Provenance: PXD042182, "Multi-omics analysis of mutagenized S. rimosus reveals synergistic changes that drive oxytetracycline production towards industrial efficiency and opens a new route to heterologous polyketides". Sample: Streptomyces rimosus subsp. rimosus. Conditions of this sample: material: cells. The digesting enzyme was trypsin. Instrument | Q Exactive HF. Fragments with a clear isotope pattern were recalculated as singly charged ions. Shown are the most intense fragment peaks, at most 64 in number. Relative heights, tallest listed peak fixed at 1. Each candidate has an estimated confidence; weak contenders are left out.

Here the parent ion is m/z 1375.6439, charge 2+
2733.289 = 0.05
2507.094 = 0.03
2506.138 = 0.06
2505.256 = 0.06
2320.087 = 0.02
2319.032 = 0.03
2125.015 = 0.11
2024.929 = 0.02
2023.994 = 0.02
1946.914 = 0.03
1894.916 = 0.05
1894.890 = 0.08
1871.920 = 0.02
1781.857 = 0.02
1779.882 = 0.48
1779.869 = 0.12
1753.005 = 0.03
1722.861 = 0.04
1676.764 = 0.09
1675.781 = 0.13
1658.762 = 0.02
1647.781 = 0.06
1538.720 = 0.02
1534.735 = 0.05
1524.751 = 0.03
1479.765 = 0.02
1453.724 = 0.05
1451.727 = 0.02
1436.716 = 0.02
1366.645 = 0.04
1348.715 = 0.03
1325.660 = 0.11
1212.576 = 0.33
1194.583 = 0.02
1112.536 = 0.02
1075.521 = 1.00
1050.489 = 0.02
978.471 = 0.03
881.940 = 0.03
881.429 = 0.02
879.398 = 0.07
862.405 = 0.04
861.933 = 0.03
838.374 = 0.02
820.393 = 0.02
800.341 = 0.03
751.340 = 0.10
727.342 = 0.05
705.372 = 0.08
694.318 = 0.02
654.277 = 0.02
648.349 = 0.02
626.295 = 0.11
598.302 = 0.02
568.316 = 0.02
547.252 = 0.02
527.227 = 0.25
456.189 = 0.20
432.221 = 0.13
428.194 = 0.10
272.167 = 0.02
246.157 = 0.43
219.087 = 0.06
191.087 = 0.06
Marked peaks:
  246.157 y2+ +AR
  432.221 y4+ +AD
  547.252 y5+ +D
  694.318 y6+ +F
  751.340 y7+ +G
  879.398 y8+ +Q
  978.471 y9+ +V
  1075.521 y10+ +P
  1212.576 y11+ +H
  1325.660 y12+ +L
  1453.724 y13+ +Q
  1524.751 y14+ +A
  1722.861 y16+ +PT
  861.933 y16++
  1779.882 y17+ +G
  1894.916 y18+ +D
  2125.015 y20+ +TE
  1112.536 y21++ +V
  456.189 b4+
  527.227 b5+ +A
  626.295 b6+ +V
  727.342 b7+ +T
  1538.720 b15+
  1675.781 b16+ +H
  1194.583 y11-H2O+
  881.940 y17-NH3++
  1658.762 b16-NH3+
  428.194 a4+
  598.302 a6+
  1647.781 a16+
  1366.645 precursor-H2O++
  648.349 int PTAQLH
Proposed sequence: (-17.03)-QTGWAVTEDGPTAQLHPVQGFDADAR
Estimated probability: 99%
Calculated monoisotopic mass: 2749.2732 Da | Precursor mass error: +0.0 ppm | Matched intensity: 77% | Bond coverage: 19 of 25 | Taxon: Streptomyces rimosus